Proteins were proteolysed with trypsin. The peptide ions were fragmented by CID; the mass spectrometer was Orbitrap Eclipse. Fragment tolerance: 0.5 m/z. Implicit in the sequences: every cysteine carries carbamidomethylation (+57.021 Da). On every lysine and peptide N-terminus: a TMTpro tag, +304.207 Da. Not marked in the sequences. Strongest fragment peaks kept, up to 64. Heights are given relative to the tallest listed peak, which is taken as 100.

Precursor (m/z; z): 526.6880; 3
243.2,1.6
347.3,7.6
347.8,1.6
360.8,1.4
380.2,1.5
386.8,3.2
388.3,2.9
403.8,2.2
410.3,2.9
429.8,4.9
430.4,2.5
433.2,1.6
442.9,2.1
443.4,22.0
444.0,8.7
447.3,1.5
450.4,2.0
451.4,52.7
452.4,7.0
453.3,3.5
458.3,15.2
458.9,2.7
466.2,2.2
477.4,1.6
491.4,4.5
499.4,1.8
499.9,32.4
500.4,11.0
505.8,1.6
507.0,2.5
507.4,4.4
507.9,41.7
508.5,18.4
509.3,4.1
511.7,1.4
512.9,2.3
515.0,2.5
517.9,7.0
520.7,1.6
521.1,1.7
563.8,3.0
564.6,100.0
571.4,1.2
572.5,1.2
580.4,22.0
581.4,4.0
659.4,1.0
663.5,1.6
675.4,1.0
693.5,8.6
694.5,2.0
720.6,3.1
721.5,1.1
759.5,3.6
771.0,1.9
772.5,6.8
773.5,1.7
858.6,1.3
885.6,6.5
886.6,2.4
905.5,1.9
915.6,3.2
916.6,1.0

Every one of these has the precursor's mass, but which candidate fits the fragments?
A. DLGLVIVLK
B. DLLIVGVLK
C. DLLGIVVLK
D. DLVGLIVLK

DLLIVGVLK, listed as B. Matched b and y ion counts: 6 for A, 10 for B, 5 for C and 6 for D.

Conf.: 99%
Labelled peaks: [(564.6, "b8++ or y2"), (451.4, "y1"), (507.9, "b7++"), (580.4, "y8++"), (458.3, "b6++"), (452.4, "y1 isotope"), (429.8, "b5++"), (759.5, "b4"), (915.6, "b6"), (720.6, "y4"), (410.3, "y5++"), (721.5, "y4 isotope"), (916.6, "b6 isotope")]